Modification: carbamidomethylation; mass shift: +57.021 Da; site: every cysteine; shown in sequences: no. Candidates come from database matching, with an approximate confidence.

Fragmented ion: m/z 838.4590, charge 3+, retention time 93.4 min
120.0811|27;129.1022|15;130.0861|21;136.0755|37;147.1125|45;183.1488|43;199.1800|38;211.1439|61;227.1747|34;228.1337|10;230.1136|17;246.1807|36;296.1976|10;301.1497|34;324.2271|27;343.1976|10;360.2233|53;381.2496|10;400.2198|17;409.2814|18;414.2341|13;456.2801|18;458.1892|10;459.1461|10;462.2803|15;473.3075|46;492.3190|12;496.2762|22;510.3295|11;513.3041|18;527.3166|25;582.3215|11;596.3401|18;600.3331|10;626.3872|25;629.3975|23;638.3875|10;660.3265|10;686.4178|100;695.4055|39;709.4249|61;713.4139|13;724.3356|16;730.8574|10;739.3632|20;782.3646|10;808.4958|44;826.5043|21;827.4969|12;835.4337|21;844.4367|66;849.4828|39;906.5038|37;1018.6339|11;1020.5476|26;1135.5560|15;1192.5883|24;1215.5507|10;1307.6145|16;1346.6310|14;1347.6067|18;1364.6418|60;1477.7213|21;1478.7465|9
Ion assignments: 147.1125 y1 +K | 246.1807 y2 +V | 360.2233 y3 +N | 473.3075 y4 +L | 629.3975 y6 +GV | 686.4178 y7 +G | 849.4828 y8 +Y | 906.5038 y9 +G | 1020.5476 y10 +N | 1192.5883 y12 +GD | 1307.6145 y13 +D | 1364.6418 y14 +G | 1477.7213 y15 +I | 739.3632 y15++ | 844.4367 y17++ +PI | 227.1747 b2 +LI | 456.2801 b4 +TQ | 527.3166 b5 +A | 626.3872 b6 +V | 713.4139 b7 +S | 826.5043 b8 +I | 129.1022 y1-H2O | 130.0861 y1-NH3 | 343.1976 y3-NH3 | 1346.6310 y14-H2O | 1347.6067 y14-NH3 | 730.8574 y15-NH3++ | 835.4337 y17-H2O++ | 695.4055 b7-H2O | 808.4958 b8-H2O | 1018.6339 b10-H2O | 199.1800 a2 | 183.1488 int IP-CO | 211.1439 int IP | 228.1337 int LN | 230.1136 int TQ | 301.1497 int TQA | 324.2271 int IPI | 381.2496 int PIIG | 400.2198 int TQAV | 414.2341 int ITQA | 496.2762 int PIIGD | 136.0755 imm. Y
ID: LITQAVSIPIIGDGDNGYGGVLNVK
Estimated confidence: almost certain, 99%
Runners-up: none
Mods: none; Chemical formula: C112H185N29O36; Calculated mass: 2512.3537 Da; Explained intensity: 80%; Cleavages seen: 19 of 24; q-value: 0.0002; Precursor neutral mass: 2512.355 Da; Stretches of unproven order: T3-Q4, P9-I10, G14-D15, G20-V21

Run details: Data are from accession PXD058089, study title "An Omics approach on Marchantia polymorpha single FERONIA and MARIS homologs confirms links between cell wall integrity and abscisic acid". Sample source (organism): Marchantia polymorpha. Conditions of this sample: run type: fraction series; material: thallus with rhizoids; pooled conditions: Tak-1, Tak-2, Mpfer-1, Mpmri-1; extract: strong cation exchange fractionation; fraction: SCX fraction 5. Digest: trypsin. MS2 spectra: HCD, acquired on Q Exactive Plus.